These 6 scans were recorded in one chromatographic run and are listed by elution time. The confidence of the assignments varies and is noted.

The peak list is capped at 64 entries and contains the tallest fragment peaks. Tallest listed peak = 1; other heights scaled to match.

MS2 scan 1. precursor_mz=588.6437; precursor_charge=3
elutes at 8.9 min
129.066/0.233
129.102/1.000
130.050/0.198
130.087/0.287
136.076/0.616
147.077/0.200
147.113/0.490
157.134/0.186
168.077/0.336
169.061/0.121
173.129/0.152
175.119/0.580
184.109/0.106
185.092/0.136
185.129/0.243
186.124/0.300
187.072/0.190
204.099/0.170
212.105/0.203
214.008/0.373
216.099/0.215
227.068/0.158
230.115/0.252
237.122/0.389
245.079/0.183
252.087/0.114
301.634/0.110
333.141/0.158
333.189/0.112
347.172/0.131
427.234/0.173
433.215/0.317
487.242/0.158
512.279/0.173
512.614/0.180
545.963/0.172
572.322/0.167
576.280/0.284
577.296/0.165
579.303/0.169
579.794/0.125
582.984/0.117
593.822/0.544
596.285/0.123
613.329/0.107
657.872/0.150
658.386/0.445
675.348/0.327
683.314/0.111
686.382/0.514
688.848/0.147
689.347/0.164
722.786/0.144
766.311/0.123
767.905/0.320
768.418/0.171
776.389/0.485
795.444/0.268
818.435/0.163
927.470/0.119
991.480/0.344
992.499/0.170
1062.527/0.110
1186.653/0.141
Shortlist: not identified

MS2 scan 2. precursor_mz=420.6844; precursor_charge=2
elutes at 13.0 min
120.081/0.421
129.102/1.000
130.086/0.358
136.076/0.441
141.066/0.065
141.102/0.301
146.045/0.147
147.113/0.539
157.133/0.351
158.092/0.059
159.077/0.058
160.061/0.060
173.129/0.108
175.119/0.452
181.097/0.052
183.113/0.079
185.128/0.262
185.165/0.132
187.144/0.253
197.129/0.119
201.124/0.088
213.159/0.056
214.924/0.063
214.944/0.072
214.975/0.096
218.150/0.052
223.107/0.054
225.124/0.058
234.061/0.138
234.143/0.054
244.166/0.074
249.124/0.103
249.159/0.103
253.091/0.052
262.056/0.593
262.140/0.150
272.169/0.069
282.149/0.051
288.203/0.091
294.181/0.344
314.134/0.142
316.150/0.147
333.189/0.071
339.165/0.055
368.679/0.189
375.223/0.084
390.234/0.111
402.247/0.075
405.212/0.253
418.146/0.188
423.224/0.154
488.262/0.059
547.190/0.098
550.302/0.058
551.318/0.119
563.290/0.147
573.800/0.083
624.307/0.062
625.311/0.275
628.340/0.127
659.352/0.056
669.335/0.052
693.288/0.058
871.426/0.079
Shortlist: unidentified

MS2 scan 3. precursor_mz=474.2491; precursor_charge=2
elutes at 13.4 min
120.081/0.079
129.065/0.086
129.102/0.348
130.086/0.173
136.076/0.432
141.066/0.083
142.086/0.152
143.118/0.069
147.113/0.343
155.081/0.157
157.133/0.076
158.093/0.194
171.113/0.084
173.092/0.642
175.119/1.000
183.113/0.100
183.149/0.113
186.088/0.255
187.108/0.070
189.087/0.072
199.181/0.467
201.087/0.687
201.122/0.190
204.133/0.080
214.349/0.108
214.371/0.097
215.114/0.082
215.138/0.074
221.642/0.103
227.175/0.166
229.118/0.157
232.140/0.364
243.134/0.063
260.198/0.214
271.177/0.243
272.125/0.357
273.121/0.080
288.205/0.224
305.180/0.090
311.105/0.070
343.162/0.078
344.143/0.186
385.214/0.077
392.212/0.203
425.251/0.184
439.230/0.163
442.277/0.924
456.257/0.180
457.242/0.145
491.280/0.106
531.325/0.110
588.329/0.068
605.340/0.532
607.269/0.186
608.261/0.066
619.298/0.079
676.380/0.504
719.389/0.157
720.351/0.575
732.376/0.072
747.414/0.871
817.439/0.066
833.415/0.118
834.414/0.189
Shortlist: unassigned

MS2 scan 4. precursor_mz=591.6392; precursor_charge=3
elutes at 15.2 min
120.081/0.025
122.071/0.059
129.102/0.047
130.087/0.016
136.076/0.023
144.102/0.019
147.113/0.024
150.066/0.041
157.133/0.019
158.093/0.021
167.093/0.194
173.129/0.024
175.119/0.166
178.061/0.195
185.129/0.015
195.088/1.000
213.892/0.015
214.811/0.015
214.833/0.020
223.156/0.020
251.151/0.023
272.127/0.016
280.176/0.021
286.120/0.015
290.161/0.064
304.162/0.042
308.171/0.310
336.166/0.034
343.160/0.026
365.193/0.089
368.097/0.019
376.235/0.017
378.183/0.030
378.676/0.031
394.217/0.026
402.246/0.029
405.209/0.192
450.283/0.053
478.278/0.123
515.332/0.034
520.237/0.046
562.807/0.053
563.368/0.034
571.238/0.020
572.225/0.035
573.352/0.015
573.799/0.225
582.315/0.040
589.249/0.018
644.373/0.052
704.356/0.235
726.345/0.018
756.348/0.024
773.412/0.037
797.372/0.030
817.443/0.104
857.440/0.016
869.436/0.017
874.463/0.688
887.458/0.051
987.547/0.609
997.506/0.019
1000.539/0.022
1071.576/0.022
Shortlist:
1. QHADHLALNEEIINR [fairly confident, 90%]
Calculated monoisotopic mass: 1771.8965 Da; Source protein: Microtubule-actin cross-linking factor 1, isoforms 6/7 (Macf1, Q69ZZ9)
Fragment assignments: y(1) = 175.119, y(5) = 644.373, y(7) = 887.458, y(6) = 773.412, b(5)-NH3 = 572.225, y(4) = 515.332, b(7)-NH3 2+ = 378.676, b(7)-H2O 2+ = 378.183, y(3) = 402.246, b(6)-NH3 2+ = 343.160, b(7)-NH3 = 756.348, y(8) = 1000.539, y(9) = 1071.576, y(1)-NH3 = 158.093, b(5)-H2O = 571.238, b(5) = 589.249, b(8)-NH3 = 869.436, b(5)-H2O 2+ = 286.120

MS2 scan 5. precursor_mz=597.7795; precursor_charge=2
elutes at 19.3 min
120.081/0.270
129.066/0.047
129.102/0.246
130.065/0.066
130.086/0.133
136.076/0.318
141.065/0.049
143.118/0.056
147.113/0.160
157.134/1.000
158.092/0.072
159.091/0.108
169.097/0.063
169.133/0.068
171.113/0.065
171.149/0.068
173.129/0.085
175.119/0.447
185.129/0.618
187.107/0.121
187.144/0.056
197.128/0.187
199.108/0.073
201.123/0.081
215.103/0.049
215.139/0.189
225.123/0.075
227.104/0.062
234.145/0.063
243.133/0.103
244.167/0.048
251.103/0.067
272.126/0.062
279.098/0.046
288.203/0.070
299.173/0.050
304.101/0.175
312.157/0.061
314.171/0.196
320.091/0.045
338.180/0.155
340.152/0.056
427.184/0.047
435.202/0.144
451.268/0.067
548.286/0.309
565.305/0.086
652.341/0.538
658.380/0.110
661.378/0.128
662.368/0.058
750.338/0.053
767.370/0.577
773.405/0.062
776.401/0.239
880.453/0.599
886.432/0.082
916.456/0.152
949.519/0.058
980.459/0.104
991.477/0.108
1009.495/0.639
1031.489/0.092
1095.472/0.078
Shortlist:
1. VDGM[+15.9949]DILC[+58.0055]VR [fairly confident, 90%]
Source protein: Pyruvate dehydrogenase E1 component subunit alpha, somatic form, mitochondrial (Pdha1, P35486)
Fragment assignments: y(1) = 175.119, y(4) = 548.286, y(6) = 776.401, y(8)-CH4SO = 916.456, y(3) = 435.202, y(5) = 661.378, a(2) = 187.107, y(8) = 980.459, y(9)-CH4SO = 1031.489, y(9) = 1095.472, y(1)-NH3 = 158.092, b(3) = 272.126, b(2) = 215.103

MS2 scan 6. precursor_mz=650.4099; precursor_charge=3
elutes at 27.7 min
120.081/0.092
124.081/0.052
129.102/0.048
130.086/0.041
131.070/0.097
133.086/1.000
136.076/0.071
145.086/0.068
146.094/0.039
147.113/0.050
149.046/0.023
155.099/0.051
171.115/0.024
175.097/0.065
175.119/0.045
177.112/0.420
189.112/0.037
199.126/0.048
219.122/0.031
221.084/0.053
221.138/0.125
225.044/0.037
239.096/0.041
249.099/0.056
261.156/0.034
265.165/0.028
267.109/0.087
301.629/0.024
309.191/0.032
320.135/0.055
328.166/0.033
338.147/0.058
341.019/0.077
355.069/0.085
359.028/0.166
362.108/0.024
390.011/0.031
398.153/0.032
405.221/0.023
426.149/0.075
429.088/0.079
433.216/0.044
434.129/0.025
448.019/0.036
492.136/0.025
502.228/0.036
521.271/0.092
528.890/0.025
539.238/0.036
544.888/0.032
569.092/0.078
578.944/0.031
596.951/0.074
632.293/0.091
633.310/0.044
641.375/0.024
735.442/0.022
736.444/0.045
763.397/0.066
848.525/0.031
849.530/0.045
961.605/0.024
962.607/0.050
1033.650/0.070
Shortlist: no confident match

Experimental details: Sampled organism(s): Mus musculus. Experimental condition: material: bone marrow-derived macrophages; genotype: Asc knockout; treatment: LPS plus ATP; dose: LPS 500 ng/mL, ATP 5 mM; extract: anti-ASC immunoprecipitation. The protein sample was treated with trypsin for digestion. Which instrument and fragmentation? Q Exactive HF and HCD.